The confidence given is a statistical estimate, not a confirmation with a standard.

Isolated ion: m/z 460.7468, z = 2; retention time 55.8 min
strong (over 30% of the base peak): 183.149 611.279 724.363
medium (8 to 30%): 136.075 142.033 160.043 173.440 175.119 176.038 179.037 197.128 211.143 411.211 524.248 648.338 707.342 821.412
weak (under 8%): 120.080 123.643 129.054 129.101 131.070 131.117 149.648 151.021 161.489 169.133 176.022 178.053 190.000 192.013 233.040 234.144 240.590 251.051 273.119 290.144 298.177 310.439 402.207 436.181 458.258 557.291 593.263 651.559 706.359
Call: VPLSAYDR
Estimated confidence: 0.99
Molecular formula: C41H65N11O13 | Protein: Serine/arginine repetitive matrix protein 2 (Srrm2, Q8BTI8) | Residues: 2338-2345 | Order taken from the database: A5-Y6
Peak identities:
| m/z | ion |
|---|---|
| 175.12 | y1 +R |
| 290.14 | y2 +D |
| 524.25 | y4 +AY |
| 611.28 | y5 +S |
| 724.36 | y6 +L |
| 821.41 | y7 +P |
| 411.21 | y7++ |
| 197.13 | b2 +VP |
| 273.12 | y2-NH3 |
| 436.18 | y3-NH3 |
| 593.26 | y5-H2O |
| 706.36 | y6-H2O |
| 707.34 | y6-NH3 |
| 402.21 | y7-H2O++ |
| 169.13 | a2 |
| 183.15 | internal-PL-CO |
| 211.14 | internal-PL |
| 298.18 | internal-PLS |
| 136.08 | Y immonium |

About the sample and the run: In terms of species, the sample is from Mus musculus. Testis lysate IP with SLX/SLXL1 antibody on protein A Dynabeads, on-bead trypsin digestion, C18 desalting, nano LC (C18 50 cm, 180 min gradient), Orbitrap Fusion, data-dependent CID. Recorded for this sample: material: testis lysate; treatment: SLX/SLXL1 antibody immunoprecipitation. Digestion of the proteins employed trypsin. Peptide fragmentation: HCD.